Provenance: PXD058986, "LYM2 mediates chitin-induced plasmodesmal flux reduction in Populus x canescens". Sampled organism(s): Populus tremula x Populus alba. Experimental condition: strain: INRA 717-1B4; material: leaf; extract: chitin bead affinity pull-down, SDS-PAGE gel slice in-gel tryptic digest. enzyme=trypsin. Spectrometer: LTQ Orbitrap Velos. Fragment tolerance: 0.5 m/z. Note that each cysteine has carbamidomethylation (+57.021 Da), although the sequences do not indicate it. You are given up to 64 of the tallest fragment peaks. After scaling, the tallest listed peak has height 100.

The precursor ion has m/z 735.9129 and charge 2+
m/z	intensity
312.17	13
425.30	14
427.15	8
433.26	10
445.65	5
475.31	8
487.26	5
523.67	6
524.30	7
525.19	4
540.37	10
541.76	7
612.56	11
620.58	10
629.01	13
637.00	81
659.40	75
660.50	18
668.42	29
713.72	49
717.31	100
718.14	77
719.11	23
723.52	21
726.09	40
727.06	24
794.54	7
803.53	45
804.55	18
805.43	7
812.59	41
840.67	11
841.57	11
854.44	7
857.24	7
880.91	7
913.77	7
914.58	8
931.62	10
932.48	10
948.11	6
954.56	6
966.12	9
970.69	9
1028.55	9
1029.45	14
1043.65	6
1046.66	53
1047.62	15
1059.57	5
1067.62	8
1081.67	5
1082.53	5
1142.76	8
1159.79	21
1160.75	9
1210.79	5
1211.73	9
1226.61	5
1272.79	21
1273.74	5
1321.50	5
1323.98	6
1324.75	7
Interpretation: VVILDQGSPSTNLK [99%]
Elemental formula: C64H111N17O22
Theoretical neutral mass: 1469.8090 Da
Mass error: +1.6 ppm
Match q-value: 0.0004
Order not fixed by the main ion series: G7-S8, P9-S10, T11-N12
Ion assignments: 475.31 y4, 659.40 y6, 803.53 y8, 931.62 y9, 1046.66 y10, 1159.79 y11, 1272.79 y12, 637.00 y12++, 312.17 b3, 425.30 b4, 540.37 b5, 668.42 b6, 812.59 b8, 1211.73 b12, 1324.75 b13, 914.58 y9-NH3, 1028.55 y10-H2O, 794.54 b8-H2O, 660.50 y6 13C, 804.55 y8 13C, 1047.62 y10 13C, 1160.75 y11 13C, 1273.74 y12 13C